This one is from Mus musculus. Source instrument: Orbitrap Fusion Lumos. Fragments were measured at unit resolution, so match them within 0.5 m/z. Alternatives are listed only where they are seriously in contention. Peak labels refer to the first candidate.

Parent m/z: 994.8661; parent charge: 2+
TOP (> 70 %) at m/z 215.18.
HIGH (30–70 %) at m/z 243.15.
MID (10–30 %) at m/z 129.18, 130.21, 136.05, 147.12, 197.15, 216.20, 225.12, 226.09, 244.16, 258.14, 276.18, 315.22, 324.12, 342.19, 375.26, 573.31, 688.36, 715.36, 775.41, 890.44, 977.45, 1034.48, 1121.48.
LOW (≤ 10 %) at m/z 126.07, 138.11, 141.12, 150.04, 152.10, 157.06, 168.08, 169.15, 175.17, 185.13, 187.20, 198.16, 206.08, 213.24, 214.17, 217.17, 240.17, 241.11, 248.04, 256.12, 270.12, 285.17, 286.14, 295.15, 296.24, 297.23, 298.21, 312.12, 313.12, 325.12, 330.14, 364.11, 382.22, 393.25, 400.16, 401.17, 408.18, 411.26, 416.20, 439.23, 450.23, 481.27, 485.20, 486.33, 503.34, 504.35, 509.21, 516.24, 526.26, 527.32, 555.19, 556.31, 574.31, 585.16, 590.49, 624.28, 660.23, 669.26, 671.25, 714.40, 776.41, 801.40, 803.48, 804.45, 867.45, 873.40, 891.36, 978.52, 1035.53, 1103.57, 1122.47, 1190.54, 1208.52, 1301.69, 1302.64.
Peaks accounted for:
* 147.12 = y1
* 276.18 = y2
* 375.26 = y3
* 504.35 = y4
* 671.25 = y5
* 873.40 = y7
* 243.15 = b2
* 342.19 = b3
* 509.21 = b4
* 129.18 = y1-H2O
* 258.14 = y2-H2O
* 486.33 = y4-H2O
* 573.31 = y5-H3PO4
* 688.36 = y6-H3PO4
* 775.41 = y7-H3PO4
* 890.44 = y8-H3PO4
* 977.45 = y9-H3PO4
* 1034.48 = y10-H3PO4
* 1121.48 = y11-H3PO4
* 1208.52 = y12-H3PO4
* 225.12 = b2-H2O
* 324.12 = b3-H2O
* 411.26 = b4-H3PO4
* 585.16 = b6-H3PO4
* 215.18 = a2
* 481.27 = a4
* 574.31 = y5-H3PO4 iso1
* 776.41 = y7-H3PO4 iso1
* 891.36 = y8-H3PO4 iso1
* 978.52 = y9-H3PO4 iso1
* 1035.53 = y10-H3PO4 iso1
* 1122.47 = y11-H3PO4 iso1
Possible peptides:
- ELVS[Phospho]SSSSGSDSDS[Phospho]EVEK	50%
- ELVSS[Phospho]SSSGSDSDS[Phospho]EVEK	35%
- ELVSSS[Phospho]SSGSDSDS[Phospho]EVEK	5%